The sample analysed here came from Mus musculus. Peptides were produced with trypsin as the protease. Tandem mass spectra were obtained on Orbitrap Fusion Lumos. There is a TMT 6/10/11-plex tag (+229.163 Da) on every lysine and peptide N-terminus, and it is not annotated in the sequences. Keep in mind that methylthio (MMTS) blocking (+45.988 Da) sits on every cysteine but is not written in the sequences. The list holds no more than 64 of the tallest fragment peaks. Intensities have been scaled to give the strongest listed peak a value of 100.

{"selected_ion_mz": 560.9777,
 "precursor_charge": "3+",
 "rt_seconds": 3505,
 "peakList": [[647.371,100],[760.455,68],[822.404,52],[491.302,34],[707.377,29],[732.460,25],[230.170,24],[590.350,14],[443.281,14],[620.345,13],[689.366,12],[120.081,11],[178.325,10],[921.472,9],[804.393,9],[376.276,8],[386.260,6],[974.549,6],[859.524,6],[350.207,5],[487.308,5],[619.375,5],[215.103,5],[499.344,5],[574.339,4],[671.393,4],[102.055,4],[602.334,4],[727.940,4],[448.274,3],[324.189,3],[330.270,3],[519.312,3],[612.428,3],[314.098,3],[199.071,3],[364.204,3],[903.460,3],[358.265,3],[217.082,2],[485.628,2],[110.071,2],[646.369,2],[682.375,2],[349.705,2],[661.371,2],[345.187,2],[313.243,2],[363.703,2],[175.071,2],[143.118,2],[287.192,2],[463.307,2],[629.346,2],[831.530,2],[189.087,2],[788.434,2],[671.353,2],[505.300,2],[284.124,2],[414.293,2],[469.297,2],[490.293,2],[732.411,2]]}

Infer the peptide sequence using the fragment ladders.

Given a precursor m/z of 560.9777 and a charge of 3+, the neutral mass equals 1679.911 Da.

y-ion ladder, read starting at the C-terminus, from H2O plus a proton (19.018):
y2 491.302: +472.284 = a gap that fits D + K(+229.16) (order open)
y3 620.345: +129.043 = E
y4 707.377: +87.032 = S
y5 822.404: +115.027 = D
y6 921.472: +99.068 = V
Interval from the last y ion to the full peptide (MH+): 759.45 = a gap that this step does not resolve

From a start of one proton (1.007), the b ions read from the N-terminal end:
b1 287.192: +286.185 = G with the terminal +229.16
b2 386.260: +99.068 = V
b3 443.281: +57.021 = G
b4 590.350: +147.069 = F
b5 647.371: +57.021 = G
b6 760.455: +113.084 = L/I
b7 859.524: +99.069 = V
b8 974.549: +115.025 = D

Partial sequence: GVGFGLVDSE[gap 472.284]. Mass does not tell L from I, so L stands for either.

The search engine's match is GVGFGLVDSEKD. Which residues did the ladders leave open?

472.284 Da is K[TMT6plex]D, whose residues add up to 472.285.
Calculated mass 1679.914 Da; observed 1679.911 Da.

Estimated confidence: near certain, 99%
Peaks accounted for: 491.302: y2, 620.345: y3, 707.377: y4, 822.404: y5, 921.472: y6, 287.192: b1, 386.260: b2, 443.281: b3, 590.350: b4, 647.371: b5, 760.455: b6, 859.524: b7, 974.549: b8, 602.334: y3-H2O, 689.366: y4-H2O, 345.187: y4-H2O^2, 804.393: y5-H2O, 903.460: y6-H2O, 358.265: a2, 619.375: a5, 732.460: a6, 831.530: a7, 189.087: int(SE-CO), 199.071: int(SE-H2O), 215.103: int(VD), 217.082: int(SE), 469.297: int(EK-H2O), 487.308: int(EK), 574.339: int(SEK), 102.055: E immonium, 120.081: F immonium, 230.170: tag ion